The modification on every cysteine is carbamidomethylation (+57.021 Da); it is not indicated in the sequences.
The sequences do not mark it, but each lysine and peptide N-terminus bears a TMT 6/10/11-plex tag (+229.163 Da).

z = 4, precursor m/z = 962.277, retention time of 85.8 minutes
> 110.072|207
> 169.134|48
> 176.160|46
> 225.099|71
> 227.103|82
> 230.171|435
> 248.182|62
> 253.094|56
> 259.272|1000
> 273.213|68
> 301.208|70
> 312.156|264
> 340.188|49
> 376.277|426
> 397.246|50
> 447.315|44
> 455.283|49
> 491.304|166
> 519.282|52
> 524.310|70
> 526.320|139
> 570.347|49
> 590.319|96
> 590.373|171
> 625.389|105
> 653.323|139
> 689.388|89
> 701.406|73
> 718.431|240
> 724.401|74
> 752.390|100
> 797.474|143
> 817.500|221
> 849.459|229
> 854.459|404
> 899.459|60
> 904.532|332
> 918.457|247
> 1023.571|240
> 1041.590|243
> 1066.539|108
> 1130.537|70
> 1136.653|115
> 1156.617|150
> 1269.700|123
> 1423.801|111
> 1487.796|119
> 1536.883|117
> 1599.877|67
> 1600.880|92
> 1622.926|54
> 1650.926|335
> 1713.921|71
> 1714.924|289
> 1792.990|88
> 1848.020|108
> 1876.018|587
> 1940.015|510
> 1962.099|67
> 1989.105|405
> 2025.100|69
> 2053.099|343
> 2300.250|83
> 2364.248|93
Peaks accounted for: 110.072 (immonium H), 230.171 (tag ion), 273.213 (a1+), 301.208 (b1+), 312.156 (int. PVD), 340.188 (int. PEI), 376.277 (y1+), 455.283 (b3-CH4SO+), 491.304 (y2+), 519.282 (b3+), 524.310 (int. PVDLV), 526.320 (b4-CH4SO+), 570.347 (int. PDK), 590.319 (b4+), 590.373 (y3+), 625.389 (b5-CH4SO+), 689.388 (b5+), 701.406 (y4-NH3+), 718.431 (y4+), 797.474 (int. PDKIN), 817.500 (y5+), 849.459 (b13-NH3++), 854.459 (b8-CH4SO+), 904.532 (y6+), 918.457 (b8+), 1041.590 (y7+), 1066.539 (b10-CH4SO+), 1130.537 (b10+), 1156.617 (y8+), 1269.700 (y9+), 1423.801 (b11-CH4SO+), 1487.796 (b11+), 1536.883 (b12-CH4SO+), 1600.880 (b12+), 1650.926 (b13-CH4SO+), 1714.924 (b13+), 1792.990 (y14+)
Candidates:
* AM[Oxidation]AAVGGDPDKINPEIPVDLVIDHSVQVDK, probability 0.99
Calculated mass: 3845.0853 Da | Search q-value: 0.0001 | Source protein: Aconitate hydratase A (citB, P09339) | Protein positions: 113-142 | Observed mass: 3845.079 Da | Order taken from the database: M2-A3, G6-D8, P9-D10, P14-I16, P17-V21

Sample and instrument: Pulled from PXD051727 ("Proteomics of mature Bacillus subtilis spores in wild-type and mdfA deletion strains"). The analysed material came from Bacillus subtilis PY79. Sample conditions: strain: PY79; material: mature spores; extract: high pH reversed-phase peptide fraction; fraction: 4. Digestion enzyme: trypsin. Mass spectrometer: Orbitrap Fusion.